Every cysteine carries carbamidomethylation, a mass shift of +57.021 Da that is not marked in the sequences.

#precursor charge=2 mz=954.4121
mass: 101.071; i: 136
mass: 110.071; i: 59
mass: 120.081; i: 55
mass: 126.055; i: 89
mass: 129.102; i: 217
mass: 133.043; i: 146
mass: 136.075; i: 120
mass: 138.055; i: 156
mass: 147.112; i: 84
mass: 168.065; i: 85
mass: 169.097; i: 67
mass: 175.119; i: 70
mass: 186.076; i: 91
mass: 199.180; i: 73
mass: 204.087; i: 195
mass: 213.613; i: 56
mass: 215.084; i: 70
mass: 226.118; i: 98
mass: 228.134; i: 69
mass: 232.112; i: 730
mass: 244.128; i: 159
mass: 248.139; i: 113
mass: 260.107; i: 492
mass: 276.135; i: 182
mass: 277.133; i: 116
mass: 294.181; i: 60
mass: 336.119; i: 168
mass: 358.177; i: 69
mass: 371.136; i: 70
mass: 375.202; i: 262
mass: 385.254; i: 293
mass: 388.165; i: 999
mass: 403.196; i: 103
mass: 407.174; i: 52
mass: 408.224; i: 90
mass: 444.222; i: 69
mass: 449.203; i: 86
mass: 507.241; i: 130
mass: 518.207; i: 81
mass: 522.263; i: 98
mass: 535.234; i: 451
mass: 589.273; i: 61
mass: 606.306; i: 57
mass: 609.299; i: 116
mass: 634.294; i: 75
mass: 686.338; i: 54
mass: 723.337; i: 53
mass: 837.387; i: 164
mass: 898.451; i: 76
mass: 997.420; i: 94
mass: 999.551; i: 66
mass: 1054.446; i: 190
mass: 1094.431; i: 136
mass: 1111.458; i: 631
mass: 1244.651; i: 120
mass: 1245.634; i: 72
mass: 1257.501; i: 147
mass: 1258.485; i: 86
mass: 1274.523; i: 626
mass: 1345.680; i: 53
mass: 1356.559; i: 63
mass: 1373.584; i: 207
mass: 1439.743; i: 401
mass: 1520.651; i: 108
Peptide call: CVQFVYGGCGGNSNNFK
Conf.: 99%
Modified residues: only the fixed ones
Error: +0.3 ppm
Protein: Papilin (DPMN_016823, A0A9D4NAD3)
Protein positions: 87-103
Measured neutral mass: 1906.810 Da
Residues the ladder does not order: C1-V2
Peak assignments: 147.11 [y1+] | 294.18 [y2+] | 408.22 [y3+] | 522.26 [y4+] | 609.30 [y5+] | 723.34 [y6+] | 837.39 [y8+] | 997.42 [y9+] | 1054.45 [y10+] | 1111.46 [y11+] | 1274.52 [y12+] | 1373.58 [y13+] | 1520.65 [y14+] | 260.11 [b2+] | 388.17 [b3+] | 535.23 [b4+] | 634.29 [b5+] | 129.10 [y1-H2O+] | 1094.43 [y11-NH3+] | 1257.50 [y12-NH3+] | 1356.56 [y13-NH3+] | 371.14 [b3-NH3+] | 518.21 [b4-NH3+] | 133.04 [a1+] | 232.11 [a2+] | 507.24 [a4+] | 606.31 [a5+] | 228.13 [int. VQ] | 248.14 [int. QF-CO] | 276.14 [int. QF] | 375.20 [int. VQF] | 101.07 [immonium Q] | 120.08 [immonium F] | 136.08 [immonium Y]

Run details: Organism: Dreissena rostriformis bugensis. Sample details: material: digestive gland. Digestion of the proteins employed trypsin. Instrument for these spectra: Q Exactive HF-X.